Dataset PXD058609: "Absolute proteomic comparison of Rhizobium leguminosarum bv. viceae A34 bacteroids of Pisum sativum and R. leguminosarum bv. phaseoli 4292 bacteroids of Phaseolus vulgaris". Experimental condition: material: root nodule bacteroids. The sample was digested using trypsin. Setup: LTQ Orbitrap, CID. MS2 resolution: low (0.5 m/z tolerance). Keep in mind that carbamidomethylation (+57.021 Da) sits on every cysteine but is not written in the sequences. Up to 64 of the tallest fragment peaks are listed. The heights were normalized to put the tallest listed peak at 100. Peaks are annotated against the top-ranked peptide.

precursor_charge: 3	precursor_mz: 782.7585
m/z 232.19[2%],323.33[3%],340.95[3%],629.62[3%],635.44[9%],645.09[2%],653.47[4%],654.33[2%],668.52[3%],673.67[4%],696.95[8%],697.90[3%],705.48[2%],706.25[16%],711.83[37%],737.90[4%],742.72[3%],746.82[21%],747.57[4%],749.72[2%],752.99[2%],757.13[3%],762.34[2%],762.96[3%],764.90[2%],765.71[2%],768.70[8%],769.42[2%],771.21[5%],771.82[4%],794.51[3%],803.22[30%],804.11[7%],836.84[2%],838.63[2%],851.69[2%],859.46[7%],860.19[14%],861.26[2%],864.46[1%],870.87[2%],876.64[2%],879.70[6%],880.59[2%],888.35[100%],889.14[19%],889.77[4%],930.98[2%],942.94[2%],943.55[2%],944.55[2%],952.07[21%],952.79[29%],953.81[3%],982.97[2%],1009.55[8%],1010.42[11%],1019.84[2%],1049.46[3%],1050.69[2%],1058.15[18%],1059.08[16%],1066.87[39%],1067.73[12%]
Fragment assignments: 232.19 [y2+]; 635.44 [y18+++]; 653.47 [y12++]; 696.95 [y13++]; 711.83 [y20+++]; 746.82 [y14++]; 803.22 [y15++]; 859.46 [y16++]; 888.35 [y17++]; 952.07 [y18++]; 1009.55 [y19++]; 1066.87 [y20++]
ID: TINDKGLIVSGVLSGNRNFEGR (fairly high)
PTMs: none
Chemical formula: C100H168N32O33
Calculated mass: 2345.2452 Da
Explained intensity: 53%
Source protein: Aconitate hydratase (acnA, A0A8G2J1S1)
Species: Rhizobium leguminosarum